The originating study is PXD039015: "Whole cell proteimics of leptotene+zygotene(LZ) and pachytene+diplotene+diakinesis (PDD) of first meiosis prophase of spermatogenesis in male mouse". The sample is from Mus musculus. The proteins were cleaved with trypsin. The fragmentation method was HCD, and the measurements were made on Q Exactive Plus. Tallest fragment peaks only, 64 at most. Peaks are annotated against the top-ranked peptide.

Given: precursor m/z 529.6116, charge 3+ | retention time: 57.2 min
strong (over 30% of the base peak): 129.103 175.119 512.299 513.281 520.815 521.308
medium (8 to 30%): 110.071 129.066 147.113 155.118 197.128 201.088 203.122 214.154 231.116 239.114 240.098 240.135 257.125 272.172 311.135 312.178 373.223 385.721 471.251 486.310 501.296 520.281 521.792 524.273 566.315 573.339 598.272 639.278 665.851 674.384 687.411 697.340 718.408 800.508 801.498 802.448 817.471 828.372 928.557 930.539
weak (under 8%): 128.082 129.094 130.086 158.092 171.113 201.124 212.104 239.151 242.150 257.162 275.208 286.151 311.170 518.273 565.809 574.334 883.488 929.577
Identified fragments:
- 175.119: y1 +R
- 272.172: y2 +P
- 373.223: y3 +T
- 486.310: y4 +L
- 573.339: y5 +S
- 674.384: y6 +T
- 802.448: y7 +Q
- 930.539: y8 +K
- 565.809: y10^2+ +AE
- 665.851: y12^2+ +AE
- 257.125: b2 +QQ
- 158.092: y1-NH3
- 239.114: b2-H2O
- 240.098: b2-NH3
- 311.135: b3-NH3
- 639.278: b6-H2O
- 566.315: y10^2+ M+1
Possible sequences:
* QQAEAEKQTSLTPR (prob. 0.99)
PTMs: none; Molecular formula: C65H111N21O25; Calculated monoisotopic mass: 1585.8060 Da; Matched intensity: 27%; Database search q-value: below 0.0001; Protein match: ATP-dependent clpX-like chaperone, mitochondrial (Clpx, Q9JHS4); Taxon: Mus musculus; Neutral mass: 1585.813 Da; Residues the ladder does not order: A3-E4, A5-E6